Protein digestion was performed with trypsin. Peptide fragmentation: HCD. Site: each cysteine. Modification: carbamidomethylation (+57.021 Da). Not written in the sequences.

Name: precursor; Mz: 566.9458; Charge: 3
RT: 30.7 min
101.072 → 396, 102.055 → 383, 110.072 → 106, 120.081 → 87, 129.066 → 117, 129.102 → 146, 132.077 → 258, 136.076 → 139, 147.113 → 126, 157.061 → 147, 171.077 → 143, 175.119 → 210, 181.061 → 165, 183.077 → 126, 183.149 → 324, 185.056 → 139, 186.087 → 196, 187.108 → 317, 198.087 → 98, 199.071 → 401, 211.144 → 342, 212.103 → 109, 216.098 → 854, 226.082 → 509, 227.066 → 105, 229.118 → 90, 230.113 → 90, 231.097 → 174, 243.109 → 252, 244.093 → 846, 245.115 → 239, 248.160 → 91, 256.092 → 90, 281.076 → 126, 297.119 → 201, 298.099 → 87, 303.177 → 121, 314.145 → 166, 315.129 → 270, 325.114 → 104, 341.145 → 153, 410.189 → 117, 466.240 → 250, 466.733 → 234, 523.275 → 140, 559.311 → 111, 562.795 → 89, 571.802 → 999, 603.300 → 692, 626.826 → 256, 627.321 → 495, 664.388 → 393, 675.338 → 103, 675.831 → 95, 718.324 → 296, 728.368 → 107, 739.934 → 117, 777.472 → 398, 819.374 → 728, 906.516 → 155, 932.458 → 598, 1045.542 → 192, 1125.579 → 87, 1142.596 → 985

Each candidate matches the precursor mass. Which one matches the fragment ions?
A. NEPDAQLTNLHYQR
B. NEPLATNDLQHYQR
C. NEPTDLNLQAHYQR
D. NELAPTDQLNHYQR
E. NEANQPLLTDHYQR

Option E. b and y ion matches: 7 for A, 7 for B, 9 for C, 6 for D and 16 for E.

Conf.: 99%
Peaks accounted for: 571.802: y(9)²⁺, 1142.596: y(9), 216.098: a(2), 244.093: b(2), 819.374: y(6), 603.300: y(4), 932.458: y(7), 226.082: b(2)-H2O, 627.321: y(10)-NH3²⁺, 101.072: imm. Q, 102.055: imm. E, 211.144: internal PL, 183.149: internal PL-CO, 718.324: y(5), 315.129: b(3), 626.826: y(10)-H2O²⁺, 243.109: internal NQ, 466.240: y(3), 466.733: y(7)²⁺, 175.119: y(1), 297.119: b(3)-H2O, 186.087: internal AN, 1045.542: y(8), 314.145: internal ANQ, 523.275: y(8)²⁺, 136.076: imm. Y, 303.177: y(2), 410.189: y(6)²⁺, 728.368: y(12)²⁺, 110.072: imm. H, 227.066: b(2)-NH3, 562.795: y(9)-H2O²⁺